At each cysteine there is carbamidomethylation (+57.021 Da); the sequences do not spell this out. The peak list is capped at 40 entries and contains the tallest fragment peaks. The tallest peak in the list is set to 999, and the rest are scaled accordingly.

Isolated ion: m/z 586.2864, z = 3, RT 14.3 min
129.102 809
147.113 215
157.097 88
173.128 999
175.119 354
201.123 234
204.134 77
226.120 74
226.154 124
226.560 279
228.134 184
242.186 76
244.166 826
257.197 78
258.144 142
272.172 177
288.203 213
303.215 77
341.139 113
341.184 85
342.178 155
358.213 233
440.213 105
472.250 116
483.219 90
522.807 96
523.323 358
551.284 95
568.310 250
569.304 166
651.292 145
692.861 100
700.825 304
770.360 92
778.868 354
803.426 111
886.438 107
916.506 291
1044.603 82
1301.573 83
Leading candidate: TVGVVGNEDHKNESSGK, fairly high
Modified residues: none | Chemical formula: C71H117N23O29 | Monoisotopic mass: 1755.8388 Da | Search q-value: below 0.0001 | Protein: Large ribosomal subunit protein uL2 (rplB, H9UD94) | Organism: Fervidobacterium pennivorans | Precursor neutral mass: 1755.837 Da | Specificity: one end was not made by the enzyme | Order not shown by the fragments: T1-V2, G6-D9, H10-S15
Ions assigned: 129.102 y1-H2O | 147.113 y1 | 173.128 a2 | 201.123 b2 | 204.134 y2 | 258.144 b3 | 651.292 y12 2+ | 700.825 y13 2+ | 770.360 y15-NH3 2+ | 778.868 y15 2+ | 886.438 y8 | 1301.573 y12

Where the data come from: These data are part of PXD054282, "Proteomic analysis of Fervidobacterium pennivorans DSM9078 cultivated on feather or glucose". The biological source of the sample is Fervidobacterium pennivorans DSM 9078. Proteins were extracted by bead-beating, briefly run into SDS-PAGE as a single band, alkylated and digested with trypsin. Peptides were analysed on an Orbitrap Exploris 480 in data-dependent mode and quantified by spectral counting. Experimental condition: strain: DSM 9078; genome: CP003260. Peptides were produced with trypsin as the protease. Instrument for these spectra: Orbitrap Exploris 480.